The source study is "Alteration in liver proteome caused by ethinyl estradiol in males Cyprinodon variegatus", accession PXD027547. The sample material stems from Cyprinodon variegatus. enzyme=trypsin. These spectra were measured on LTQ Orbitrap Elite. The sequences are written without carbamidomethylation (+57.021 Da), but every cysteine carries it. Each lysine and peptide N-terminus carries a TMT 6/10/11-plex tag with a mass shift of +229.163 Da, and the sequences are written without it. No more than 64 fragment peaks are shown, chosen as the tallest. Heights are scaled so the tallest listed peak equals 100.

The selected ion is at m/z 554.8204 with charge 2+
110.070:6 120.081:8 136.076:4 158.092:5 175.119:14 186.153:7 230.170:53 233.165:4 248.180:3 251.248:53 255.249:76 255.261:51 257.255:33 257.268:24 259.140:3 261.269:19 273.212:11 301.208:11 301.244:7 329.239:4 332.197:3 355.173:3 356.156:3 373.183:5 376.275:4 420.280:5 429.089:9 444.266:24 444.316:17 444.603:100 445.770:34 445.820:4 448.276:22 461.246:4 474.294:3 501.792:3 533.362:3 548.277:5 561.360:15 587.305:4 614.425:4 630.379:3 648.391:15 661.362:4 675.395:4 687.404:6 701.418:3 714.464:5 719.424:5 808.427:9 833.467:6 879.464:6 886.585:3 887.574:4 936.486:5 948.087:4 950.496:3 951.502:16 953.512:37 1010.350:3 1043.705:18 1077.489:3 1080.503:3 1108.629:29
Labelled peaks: y1 175.119, y4 461.246, y5 548.277, y6 661.362, y7 808.427, b1 301.208, b2 448.276, b3 561.360, b4 648.391, b5 719.424, b6 833.467, y1-NH3 158.092, y2-NH3 259.140, y3-NH3 373.183, b4-H2O 630.379, b5-H2O 701.418, a1 273.212, a2 420.280, a3 533.362, parent 1108.629, imm F 120.081, intact tag 230.170
Plausible peptides:
  AFISANTR, 99%
Mods: only the fixed ones
Formula: C46[13C]4H82N13[15N]O14
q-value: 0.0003
Protein's organism: Cyprinodon variegatus
Measured neutral mass: 1107.626 Da